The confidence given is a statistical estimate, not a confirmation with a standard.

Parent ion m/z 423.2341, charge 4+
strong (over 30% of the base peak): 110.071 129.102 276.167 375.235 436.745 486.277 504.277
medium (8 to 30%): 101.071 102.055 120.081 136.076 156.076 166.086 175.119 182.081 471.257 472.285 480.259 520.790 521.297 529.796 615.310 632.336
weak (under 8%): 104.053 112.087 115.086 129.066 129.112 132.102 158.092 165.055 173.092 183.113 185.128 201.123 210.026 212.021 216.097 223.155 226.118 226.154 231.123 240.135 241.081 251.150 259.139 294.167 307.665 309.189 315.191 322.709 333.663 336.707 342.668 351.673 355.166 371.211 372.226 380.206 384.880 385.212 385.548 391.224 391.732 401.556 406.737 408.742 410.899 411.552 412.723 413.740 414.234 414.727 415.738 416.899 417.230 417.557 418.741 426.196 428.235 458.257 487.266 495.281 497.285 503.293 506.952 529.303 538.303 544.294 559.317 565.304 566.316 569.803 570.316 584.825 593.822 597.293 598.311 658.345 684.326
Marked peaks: 175.119 is y1; 276.167 is y2; 375.235 is y3; 504.277 is y4; 632.336 is y5; 294.167 is b2; 559.317 is b4; 336.707 is b5++; 372.226 is b6++; 436.745 is b7++; 486.277 is b8++; 529.796 is b9++; 593.822 is b10++; 658.345 is b11++; 158.092 is y1-NH3; 259.139 is y2-NH3; 615.310 is y5-NH3; 307.665 is y5-H2O++; 351.673 is y6-NH3++; 428.235 is b7-NH3++; 520.790 is b9-H2O++; 584.825 is b10-H2O++; 129.112 is a1; 101.071 is immonium Q; 102.055 is immonium E; 110.071 is immonium H; 112.087 is immonium R-NH3
Suggested sequence: RHKHIAEVSQEVTR
Est. probability: 0.99
Elemental formula: C71H120N26O22 | Matched intensity: 43% | Taxon: Homo sapiens | Cleavage: one end was not made by the enzyme

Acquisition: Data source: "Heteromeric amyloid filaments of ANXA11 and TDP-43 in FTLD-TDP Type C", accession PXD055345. The sample is from Homo sapiens. The sample: material: prefrontal cortex, sarkosyl-insoluble filament extract; clinical group: FTLD-TDP type C; extract: sarkosyl-insoluble, chymotrypsin digest; fraction: 3. Digestion protease: chymotrypsin. Spectra were acquired by HCD fragmentation; the instrument was Q Exactive Plus.